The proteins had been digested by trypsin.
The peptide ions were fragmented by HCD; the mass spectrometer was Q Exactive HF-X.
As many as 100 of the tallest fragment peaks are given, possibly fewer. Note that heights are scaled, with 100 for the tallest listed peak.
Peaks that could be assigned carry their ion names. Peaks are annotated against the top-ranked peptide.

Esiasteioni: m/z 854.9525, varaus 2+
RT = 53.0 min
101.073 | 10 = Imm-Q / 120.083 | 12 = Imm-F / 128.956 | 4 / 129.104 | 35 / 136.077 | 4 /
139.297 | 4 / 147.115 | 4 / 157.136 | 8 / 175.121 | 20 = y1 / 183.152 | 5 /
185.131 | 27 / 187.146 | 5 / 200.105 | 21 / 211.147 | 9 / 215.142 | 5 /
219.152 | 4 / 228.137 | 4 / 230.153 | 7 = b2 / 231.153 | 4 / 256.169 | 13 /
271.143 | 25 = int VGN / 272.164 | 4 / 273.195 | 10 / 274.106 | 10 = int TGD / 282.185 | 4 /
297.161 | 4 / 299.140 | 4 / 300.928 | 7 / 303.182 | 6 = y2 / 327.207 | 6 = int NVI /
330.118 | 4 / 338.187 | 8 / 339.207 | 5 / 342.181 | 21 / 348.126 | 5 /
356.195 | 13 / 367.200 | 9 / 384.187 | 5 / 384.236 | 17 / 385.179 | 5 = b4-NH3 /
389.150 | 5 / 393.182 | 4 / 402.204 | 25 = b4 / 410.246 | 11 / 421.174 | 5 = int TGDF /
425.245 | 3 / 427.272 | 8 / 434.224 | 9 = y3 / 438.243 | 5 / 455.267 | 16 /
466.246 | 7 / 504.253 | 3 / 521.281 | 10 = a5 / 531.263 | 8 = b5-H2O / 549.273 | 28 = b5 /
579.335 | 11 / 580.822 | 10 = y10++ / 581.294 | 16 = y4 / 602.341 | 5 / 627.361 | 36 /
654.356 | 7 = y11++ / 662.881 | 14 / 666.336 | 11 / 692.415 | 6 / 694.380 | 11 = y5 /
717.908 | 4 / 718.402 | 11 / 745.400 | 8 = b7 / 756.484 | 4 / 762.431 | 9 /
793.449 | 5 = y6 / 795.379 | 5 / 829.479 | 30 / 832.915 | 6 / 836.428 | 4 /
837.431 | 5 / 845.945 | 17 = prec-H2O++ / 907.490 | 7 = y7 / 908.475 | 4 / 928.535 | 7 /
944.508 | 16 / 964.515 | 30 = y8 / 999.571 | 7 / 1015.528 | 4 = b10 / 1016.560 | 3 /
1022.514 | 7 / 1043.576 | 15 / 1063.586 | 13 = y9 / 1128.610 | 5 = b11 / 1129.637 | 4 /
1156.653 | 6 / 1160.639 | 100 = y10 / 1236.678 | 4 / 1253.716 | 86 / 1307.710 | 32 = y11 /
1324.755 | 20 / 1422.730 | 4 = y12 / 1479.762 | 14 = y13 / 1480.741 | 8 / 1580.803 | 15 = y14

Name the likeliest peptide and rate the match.
KTGDFPVGNVIFMQR (0.90)
Probably mixed in: LAAQAPIVDHILQYR [z=2] - b2 = 185.131; b3 = 256.169; y2 = 338.187; b5 = 455.267; y3 = 466.246; y4 = 579.335; y5 = 692.415; y6 = 829.479; y7 = 944.508; b10 = 1016.560; y8 = 1043.576; y10 = 1253.716; y11 = 1324.755